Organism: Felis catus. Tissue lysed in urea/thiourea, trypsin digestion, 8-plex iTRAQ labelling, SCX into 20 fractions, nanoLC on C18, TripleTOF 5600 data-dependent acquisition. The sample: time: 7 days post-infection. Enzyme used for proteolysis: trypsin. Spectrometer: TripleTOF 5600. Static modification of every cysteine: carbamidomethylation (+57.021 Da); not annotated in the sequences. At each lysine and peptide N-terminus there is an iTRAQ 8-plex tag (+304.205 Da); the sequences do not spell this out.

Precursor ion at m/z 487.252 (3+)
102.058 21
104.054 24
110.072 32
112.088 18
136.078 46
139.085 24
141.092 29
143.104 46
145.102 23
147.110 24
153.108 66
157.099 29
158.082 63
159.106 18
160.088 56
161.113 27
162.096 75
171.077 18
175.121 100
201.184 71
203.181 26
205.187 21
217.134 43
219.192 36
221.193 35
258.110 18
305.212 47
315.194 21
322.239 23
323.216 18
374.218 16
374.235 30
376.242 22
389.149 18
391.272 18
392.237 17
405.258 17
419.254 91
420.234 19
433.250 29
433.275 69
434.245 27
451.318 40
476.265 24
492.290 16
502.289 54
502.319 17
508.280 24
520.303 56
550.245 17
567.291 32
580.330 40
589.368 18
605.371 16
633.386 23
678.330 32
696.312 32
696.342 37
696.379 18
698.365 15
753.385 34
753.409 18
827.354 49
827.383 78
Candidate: NTIMEQYTR (confidence 0.99)
PTMs: only the fixed ones; Molecular formula: C55[13C]7H102N17[15N]O20S; Calculated monoisotopic mass: 1458.7444 Da; Explained intensity: 30%; Cleavages seen: 6 of 8; Precursor neutral mass: 1458.734 Da; Order not fixed by the main ion series: Q6-T8
Peaks accounted for: 104.054 [immonium M], 112.088 [immonium R-NH3], 136.078 [immonium Y], 175.121 [y1], 305.212 [tag ion], 389.149 [int. MEQ], 419.254 [b1], 502.289 [b2-H2O], 520.303 [b2], 567.291 [y4], 633.386 [b3], 678.330 [y5-H2O], 696.342 [y5], 827.383 [y6]